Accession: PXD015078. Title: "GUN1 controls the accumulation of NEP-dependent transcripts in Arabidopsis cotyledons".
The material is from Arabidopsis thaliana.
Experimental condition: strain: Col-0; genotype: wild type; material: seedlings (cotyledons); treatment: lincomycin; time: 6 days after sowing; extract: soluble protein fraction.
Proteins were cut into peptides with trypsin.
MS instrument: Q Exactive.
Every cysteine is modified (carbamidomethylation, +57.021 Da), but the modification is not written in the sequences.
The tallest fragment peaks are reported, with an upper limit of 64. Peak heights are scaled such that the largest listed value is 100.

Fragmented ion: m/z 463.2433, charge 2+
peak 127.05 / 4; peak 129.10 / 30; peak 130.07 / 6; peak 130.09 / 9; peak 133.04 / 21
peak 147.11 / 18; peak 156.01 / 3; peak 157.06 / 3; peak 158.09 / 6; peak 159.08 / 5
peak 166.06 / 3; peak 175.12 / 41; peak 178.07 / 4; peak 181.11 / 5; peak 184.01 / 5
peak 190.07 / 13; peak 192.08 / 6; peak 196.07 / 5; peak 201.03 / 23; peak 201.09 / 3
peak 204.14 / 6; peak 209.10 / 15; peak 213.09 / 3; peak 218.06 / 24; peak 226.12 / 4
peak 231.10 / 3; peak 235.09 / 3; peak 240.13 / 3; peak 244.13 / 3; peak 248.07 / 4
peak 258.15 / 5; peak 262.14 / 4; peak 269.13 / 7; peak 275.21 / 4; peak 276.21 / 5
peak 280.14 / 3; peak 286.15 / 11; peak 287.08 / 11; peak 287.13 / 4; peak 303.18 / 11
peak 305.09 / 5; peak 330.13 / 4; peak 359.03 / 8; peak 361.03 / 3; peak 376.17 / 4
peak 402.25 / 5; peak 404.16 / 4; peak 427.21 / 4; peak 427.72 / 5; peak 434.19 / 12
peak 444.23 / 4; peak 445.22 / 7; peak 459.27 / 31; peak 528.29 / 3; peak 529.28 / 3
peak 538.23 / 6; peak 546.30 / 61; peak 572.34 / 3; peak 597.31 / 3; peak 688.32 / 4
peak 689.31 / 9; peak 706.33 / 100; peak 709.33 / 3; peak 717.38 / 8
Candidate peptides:
1. AHAEEIQK, 90%
Chemical formula: C39H64N12O14 | Calculated monoisotopic mass: 924.4665 Da | Mass error: +6.0 ppm | Bonds covered: 5 of 7 | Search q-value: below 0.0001 | Precursor neutral mass: 924.472 Da | Order taken from the database: I6-Q7
What each peak is:
y1-H2O	129.10
y1-NH3	130.09
y1	147.11
a2	181.11
b2	209.10
y2-NH3	258.15
b3	280.14
y7++	427.72
b5	538.23
y6	717.38